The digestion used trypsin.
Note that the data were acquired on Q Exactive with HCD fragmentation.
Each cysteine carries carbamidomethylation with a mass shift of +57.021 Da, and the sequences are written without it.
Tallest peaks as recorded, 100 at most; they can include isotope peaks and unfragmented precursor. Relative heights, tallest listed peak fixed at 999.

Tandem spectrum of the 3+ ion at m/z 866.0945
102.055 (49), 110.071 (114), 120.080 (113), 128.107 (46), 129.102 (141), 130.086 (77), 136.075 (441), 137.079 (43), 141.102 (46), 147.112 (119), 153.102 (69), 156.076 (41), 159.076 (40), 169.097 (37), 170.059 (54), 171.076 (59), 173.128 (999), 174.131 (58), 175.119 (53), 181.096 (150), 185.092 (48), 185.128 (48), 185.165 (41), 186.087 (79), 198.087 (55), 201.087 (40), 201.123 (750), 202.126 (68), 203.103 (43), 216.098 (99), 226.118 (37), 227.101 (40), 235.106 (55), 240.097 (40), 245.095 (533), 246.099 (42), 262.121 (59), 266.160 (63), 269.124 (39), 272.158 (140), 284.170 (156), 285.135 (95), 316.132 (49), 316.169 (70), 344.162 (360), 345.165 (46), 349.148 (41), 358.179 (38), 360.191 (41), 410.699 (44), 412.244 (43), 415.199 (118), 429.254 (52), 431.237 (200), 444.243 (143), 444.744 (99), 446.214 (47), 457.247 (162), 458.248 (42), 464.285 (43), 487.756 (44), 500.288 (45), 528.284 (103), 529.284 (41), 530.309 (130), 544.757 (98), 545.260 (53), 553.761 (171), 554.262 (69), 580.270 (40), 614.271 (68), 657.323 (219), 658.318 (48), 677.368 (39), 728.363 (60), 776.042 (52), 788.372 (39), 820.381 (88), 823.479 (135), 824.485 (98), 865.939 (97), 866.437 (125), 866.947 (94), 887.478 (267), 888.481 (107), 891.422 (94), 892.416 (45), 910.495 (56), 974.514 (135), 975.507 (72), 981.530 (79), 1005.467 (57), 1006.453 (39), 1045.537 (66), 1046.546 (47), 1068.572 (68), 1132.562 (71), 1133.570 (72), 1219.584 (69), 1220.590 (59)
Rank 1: SIAPM(+15.99)VLAEYANTSSASPM(+15.99)IVFHK 0.90
PTMs: oxidation on M5 and oxidation on M19; Theoretical neutral mass: 2595.2713 Da; Mass error: -3.7 ppm; Neutral mass: 2595.262 Da; Order not shown by the fragments: S1-I2, P4-S14, P18-I20
Matched peaks: 102.055 is immonium E | 110.071 is immonium H | 120.080 is immonium F | 129.102 is y1-18 | 130.086 is y1-17 | 136.075 is immonium Y | 137.079 is immonium Y isotope | 141.102 is internal-AP-28 | 147.112 is y1 | 159.076 is internal-SA | 169.097 is internal-AP | 173.128 is a2 | 174.131 is a2 isotope | 185.092 is internal-SP | 185.128 is internal-IA | 186.087 is internal-AN | 198.087 is internal-NT-18 | 201.087 is internal-AE | 201.123 is b2 | 202.126 is b2 isotope | 216.098 is internal-NT | 235.106 is internal-YA | 245.095 is internal-PM(+15.99) | 246.099 is internal-PM(+15.99) isotope | 266.160 is y2-18 | 272.158 is b3 | 284.170 is y2 | 285.135 is internal-FH | 316.132 is internal-APM(+15.99) | 344.162 is internal-PM(+15.99)V | 345.165 is internal-PM(+15.99)V isotope | 349.148 is internal-YAN | 358.179 is internal-PM(+15.99)I | 360.191 is internal-M(+15.99)VL | 412.244 is y7-64(2+) | 415.199 is internal-APM(+15.99)V | 431.237 is y3 | 444.243 is y7(2+) | 444.744 is y7(2+) isotope | 457.247 is internal-PM(+15.99)VL | 458.248 is internal-PM(+15.99)VL isotope | 487.756 is y8(2+) | 528.284 is internal-PM(+15.99)VLA | 529.284 is internal-PM(+15.99)VLA isotope | 530.309 is y4 | 657.323 is internal-PM(+15.99)VLAE | 823.479 is y7-64 | 824.485 is y7-64 isotope | 887.478 is y7 | 888.481 is y7 isotope | 974.514 is y8 | 1045.537 is y9 | 1046.546 is y9 isotope | 1068.572 is y10-64 | 1132.562 is y10 | 1133.570 is y10 isotope